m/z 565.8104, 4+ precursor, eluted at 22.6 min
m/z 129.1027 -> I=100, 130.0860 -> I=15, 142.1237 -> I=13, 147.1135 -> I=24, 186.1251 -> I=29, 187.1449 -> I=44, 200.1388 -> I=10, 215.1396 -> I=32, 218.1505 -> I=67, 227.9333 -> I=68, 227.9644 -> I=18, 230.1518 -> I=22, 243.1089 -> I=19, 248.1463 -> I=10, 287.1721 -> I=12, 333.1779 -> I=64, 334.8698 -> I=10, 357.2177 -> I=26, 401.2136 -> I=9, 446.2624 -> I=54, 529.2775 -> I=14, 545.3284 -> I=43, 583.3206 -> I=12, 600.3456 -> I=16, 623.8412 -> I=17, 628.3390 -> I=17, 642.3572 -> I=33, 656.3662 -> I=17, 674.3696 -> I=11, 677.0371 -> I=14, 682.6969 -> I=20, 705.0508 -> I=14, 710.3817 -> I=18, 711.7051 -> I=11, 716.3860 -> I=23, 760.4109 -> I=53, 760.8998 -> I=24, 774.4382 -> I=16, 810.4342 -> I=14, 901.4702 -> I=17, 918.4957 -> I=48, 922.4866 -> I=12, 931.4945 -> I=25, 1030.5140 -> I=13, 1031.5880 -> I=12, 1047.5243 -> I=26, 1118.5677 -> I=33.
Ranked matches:
* ITGKNQVTATKAEGSTQVIDAK	99%
Mods: none
Monoisotopic mass: 2259.2070 Da
Mass error: +2.4 ppm
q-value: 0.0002
Source protein: Dihydrolipoyl dehydrogenase (DLD, G5C2C6)
Protein positions: 156-177
Stretches of unproven order: G3-Q6, T8-A9, G14-S15, T16-Q17
Fragment matches: 129.1027 -> y1-18; 130.0860 -> y1-17; 147.1135 -> y1; 186.1251 -> internal GK; 187.1449 -> a2; 200.1388 -> y2-18; 215.1396 -> b2; 218.1505 -> y2; 230.1518 -> internal TK; 243.1089 -> internal NQ; 287.1721 -> internal TGK; 333.1779 -> y3; 401.2136 -> internal TGKN; 446.2624 -> y4; 545.3284 -> y5; 623.8412 -> y12^2+; 642.3572 -> b6; 656.3662 -> y6-17; 674.3696 -> y13^2+; 682.6969 -> y20^3+; 716.3860 -> y21^3+; 760.4109 -> y15^2+; 774.4382 -> y7; 901.4702 -> y9-17; 918.4957 -> y9; 922.4866 -> y18-17^2+; 1030.5140 -> y10-17; 1047.5243 -> y10; 1118.5677 -> y11

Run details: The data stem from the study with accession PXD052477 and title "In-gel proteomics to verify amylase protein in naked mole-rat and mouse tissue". The study covers Mus musculus and Heterocephalus glaber. Conditions of this sample: extract: in-gel tryptic digest. Protease for the digest: trypsin. Run on Orbitrap Exploris 480, fragmented with HCD.